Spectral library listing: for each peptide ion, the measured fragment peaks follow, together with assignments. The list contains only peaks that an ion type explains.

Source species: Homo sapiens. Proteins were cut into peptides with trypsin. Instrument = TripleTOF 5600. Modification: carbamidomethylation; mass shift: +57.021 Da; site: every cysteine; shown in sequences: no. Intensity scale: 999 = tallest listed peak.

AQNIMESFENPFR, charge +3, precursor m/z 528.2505
86.095	150	immonium L/I
104.052	106	immonium M
120.081	409	immonium F
175.119	106	y1+
228.136	127	int. NI
277.115	133	int. FE
305.157	106	y2-NH3+
314.149	266	b3+
322.183	148	y2+
399.234	229	a4+
402.219	85	y3-NH3+
419.245	625	y3+
427.227	212	b4+
533.286	999	y4+
541.249	165	b5-NH3+
558.268	187	b5+
644.307	110	y5-H2O+
645.310	191	y5-NH3+
662.319	883	y5+
687.311	253	b6+
756.334	170	b7-H2O+
757.305	106	b7-NH3+
792.371	69	y6-NH3+
809.392	320	y6+
896.417	430	y7+
903.405	85	b8-H2O+
1025.480	112	y8+
1050.472	64	b9+
1156.516	117	y9+
Posterior probability: 99%

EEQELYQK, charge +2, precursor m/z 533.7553
147.110	253	y1+
231.098	398	a2+
241.088	623	b2-H2O+
257.162	333	y2-H2O+
258.141	257	y2-NH3+
259.095	253	b2+
275.174	366	y2+
369.139	996	b3-H2O+
395.714	362	y6-H2O++
405.215	191	int. LYQ
438.238	811	y3+
498.186	507	b4-H2O+
524.755	264	p-H2O++
551.323	699	y4+
611.260	237	b5-H2O+
662.363	253	y5-H2O+
680.369	999	y5+
791.413	554	y6-NH3+
808.413	586	y6+
Posterior probability: 99%